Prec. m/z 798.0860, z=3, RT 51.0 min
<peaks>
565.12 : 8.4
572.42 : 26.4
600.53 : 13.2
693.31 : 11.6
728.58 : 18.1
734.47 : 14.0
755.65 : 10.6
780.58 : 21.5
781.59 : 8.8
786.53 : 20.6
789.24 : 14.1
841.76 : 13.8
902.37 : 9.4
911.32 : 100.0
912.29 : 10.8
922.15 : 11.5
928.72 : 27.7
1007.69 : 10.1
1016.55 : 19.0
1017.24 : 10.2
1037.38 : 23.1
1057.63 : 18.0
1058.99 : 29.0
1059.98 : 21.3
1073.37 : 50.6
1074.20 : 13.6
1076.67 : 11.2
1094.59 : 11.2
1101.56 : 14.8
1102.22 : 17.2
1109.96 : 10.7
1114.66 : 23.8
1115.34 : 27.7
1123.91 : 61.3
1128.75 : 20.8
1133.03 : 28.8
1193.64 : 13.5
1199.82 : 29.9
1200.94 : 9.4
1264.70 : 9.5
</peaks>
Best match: YRTEALSGESVAAESIRPNLTK
Confidence in the match: 99%
Mods: none
Calculated mass: 2391.2394 Da
Explained intensity: 66%
Cleavages seen: 15 of 21
Order taken from the database: Y1-R2, T3-E4, A5-L6, G8-S10, P18-N19
Assigned peaks: 572.42 y5, 728.58 y6, 841.76 y7, 928.72 y8, 1057.63 y9, 1128.75 y10, 565.12 y10²⁺, 1199.82 y11, 600.53 y11²⁺, 786.53 y15²⁺, 922.15 y18²⁺, 1037.38 y20²⁺, 734.47 b6, 1094.59 b10, 1193.64 b11, 1264.70 b12, 911.32 b17²⁺, 1016.55 b19²⁺, 1073.37 b20²⁺, 1123.91 b21²⁺, 1076.67 b10-H2O, 1007.69 b19-H2O²⁺ or b9, 1200.94 y11 isotope

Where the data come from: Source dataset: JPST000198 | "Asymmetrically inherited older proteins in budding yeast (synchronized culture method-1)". Organism(s): Saccharomyces cerevisiae. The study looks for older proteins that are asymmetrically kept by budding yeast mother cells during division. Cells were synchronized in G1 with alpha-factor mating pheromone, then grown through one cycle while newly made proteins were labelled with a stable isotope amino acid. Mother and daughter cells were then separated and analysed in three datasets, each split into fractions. Proteolysis: trypsin. Spectra were acquired on LTQ Orbitrap. Low-resolution MS/MS; allow 0.5 m/z on fragment masses.